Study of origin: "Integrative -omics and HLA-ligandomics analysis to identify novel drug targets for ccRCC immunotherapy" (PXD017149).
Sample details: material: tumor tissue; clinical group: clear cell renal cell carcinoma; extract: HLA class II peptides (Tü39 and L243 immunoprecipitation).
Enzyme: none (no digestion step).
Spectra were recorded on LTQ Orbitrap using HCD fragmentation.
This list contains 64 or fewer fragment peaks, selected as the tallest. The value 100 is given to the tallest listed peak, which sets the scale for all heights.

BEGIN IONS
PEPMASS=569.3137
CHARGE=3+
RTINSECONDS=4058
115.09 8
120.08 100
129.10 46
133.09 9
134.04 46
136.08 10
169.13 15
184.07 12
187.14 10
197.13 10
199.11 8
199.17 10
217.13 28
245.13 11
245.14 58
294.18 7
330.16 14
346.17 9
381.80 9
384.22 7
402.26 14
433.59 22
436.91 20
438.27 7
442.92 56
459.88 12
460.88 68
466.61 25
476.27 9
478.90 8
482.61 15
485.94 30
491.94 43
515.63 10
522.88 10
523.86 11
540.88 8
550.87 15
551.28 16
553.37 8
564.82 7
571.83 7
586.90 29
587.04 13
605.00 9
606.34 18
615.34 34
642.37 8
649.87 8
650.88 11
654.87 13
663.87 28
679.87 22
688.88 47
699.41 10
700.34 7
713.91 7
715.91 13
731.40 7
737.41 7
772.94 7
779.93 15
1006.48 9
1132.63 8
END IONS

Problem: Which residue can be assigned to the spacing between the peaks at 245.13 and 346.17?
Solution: The separation is 101.04, consistent with threonine (T) at residue mass 101.05.

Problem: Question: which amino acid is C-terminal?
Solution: Residue: aspartate (D).

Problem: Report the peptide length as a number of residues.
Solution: It has 15 residues.

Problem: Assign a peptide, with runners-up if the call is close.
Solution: FPTIKIFQKGESPVD (high)

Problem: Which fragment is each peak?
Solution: 134.04 = y1 | 330.16 = y3 | 1006.48 = y9 | 731.40 = y13 2+ | 779.93 = y14 2+ | 245.13 = b2 | 346.17 = b3 | 294.18 = b5 2+ | 688.88 = b12 2+ | 737.41 = b13 2+ | 551.28 = y10-H2O 2+ | 679.87 = b12-H2O 2+ | 217.13 = a2 | 553.37 = internal-PTIKI | 120.08 = imm(F)